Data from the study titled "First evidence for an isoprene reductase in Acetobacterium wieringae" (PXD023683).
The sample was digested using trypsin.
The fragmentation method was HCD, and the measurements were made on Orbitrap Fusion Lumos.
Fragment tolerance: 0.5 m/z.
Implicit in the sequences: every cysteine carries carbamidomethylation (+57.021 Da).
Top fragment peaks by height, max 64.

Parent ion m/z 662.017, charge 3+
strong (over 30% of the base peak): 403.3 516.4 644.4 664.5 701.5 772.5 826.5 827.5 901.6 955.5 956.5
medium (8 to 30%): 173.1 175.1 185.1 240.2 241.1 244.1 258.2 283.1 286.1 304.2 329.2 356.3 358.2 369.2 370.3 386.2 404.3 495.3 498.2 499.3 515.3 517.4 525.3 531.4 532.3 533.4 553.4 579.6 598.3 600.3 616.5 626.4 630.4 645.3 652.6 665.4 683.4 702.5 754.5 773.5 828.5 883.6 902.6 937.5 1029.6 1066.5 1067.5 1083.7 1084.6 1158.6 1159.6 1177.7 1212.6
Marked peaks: {"175.1": "y1", "304.2": "y2", "403.3": "y3", "516.4": "y4", "826.5": "y6", "955.5": "y7", "1083.7": "y8", "1212.6": "y9", "329.2": "b3", "531.4": "b5", "644.4": "b6", "701.5": "b7", "772.5": "b8", "901.6": "b9", "1029.6": "b10", "515.3": "b10(2+)", "1158.6": "b11", "386.2": "y3-17", "499.3": "y4-17", "937.5": "y7-18", "1066.5": "y8-17", "533.4": "y8-18(2+)", "754.5": "b8-18", "652.6": "b12-18(2+)", "404.3": "y3+i", "517.4": "y4+i", "645.3": "b6+i", "702.5": "b7+i", "773.5": "b8+i", "827.5": "y6+i", "902.6": "b9+i", "956.5": "y7+i", "1067.5": "y8-17+i", "1084.6": "y8+i", "1159.6": "b11+i"}
Candidate: KVTTTIGAEQEYFLVER
Estimated confidence: very high, 99%
Bonds covered: 12 of 16 | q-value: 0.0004 | Precursor neutral mass: 1983.029 Da | Order not fixed by the main ion series: K1-T3, Y12-F13